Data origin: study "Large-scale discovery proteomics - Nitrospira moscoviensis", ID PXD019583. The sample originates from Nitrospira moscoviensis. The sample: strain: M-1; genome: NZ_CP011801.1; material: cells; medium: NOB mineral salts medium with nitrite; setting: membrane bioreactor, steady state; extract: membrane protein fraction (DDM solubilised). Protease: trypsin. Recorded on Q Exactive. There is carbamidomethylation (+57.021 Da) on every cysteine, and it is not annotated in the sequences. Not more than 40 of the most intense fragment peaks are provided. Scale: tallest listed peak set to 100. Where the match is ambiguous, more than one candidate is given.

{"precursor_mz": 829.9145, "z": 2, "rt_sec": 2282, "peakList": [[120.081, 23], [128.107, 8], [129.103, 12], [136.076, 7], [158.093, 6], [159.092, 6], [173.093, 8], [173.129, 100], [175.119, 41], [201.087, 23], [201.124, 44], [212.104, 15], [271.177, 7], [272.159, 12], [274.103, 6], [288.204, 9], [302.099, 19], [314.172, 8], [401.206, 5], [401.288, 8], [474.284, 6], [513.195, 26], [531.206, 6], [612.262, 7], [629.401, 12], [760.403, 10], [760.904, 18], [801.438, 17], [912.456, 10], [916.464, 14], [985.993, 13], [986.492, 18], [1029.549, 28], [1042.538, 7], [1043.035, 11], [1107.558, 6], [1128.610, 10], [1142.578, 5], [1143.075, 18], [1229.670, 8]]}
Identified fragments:
175.119 y1
288.204 y2
474.284 y3
801.438 y7
916.464 y8
1029.549 y9
1128.610 y10
1229.670 y11
302.099 b3
531.206 b5
158.093 y1-17
271.177 y2-17
513.195 b5-18
612.262 b6-18
274.103 a3
159.092 imm(W)
Proposed peptide: (+27.99)-SDAQTVLDANAAWLR
Confidence: 75%
Alternative assignments: S(+27.99)DAQTVLDANAAWLR - 5%; other - 20%